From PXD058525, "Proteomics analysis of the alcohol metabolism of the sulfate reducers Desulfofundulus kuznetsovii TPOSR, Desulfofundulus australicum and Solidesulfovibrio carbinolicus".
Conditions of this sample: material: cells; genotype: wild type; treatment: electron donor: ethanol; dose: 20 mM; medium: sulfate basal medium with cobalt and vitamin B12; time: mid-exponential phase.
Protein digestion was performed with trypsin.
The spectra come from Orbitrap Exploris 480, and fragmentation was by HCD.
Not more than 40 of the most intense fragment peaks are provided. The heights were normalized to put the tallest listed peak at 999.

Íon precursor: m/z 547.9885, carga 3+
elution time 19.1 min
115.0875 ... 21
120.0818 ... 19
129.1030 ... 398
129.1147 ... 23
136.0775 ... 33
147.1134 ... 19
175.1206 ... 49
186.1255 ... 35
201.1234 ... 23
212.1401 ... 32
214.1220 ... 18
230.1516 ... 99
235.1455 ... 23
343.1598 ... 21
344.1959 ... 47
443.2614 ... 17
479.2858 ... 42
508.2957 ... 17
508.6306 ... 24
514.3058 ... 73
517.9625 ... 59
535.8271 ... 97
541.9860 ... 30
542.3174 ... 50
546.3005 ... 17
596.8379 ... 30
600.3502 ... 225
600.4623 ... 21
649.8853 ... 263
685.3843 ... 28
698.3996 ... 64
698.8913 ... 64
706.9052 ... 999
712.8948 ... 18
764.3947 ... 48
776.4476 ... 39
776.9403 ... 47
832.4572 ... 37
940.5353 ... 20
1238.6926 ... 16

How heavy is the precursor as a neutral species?
1640.944 Da, which is the difference m/z − 1.00728 multiplied by 3.

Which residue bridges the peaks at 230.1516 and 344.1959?
The two peaks differ by 114.0443; this matches asparagine (N), residue mass 114.0429.

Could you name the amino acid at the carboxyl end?
Residue: arginine (R).

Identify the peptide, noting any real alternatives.
TKNVEIAALANVSRR [99%]

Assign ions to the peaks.
ion	m/z
imm(R)	129.1147
y1	175.1206
int(NV-28)	186.1255
b2-18	212.1401
int(NV)	214.1220
b2	230.1516
b3	344.1959
b4	443.2614
y9(2+)	479.2858
y14(3+)	514.3058
y10(2+)	535.8271
prec-18(3+)	541.9860
prec-17(3+)	542.3174
y11(2+)	600.3502
y12(2+)	649.8853
b6	685.3843
y13-17(2+)	698.3996
y13(2+)	706.9052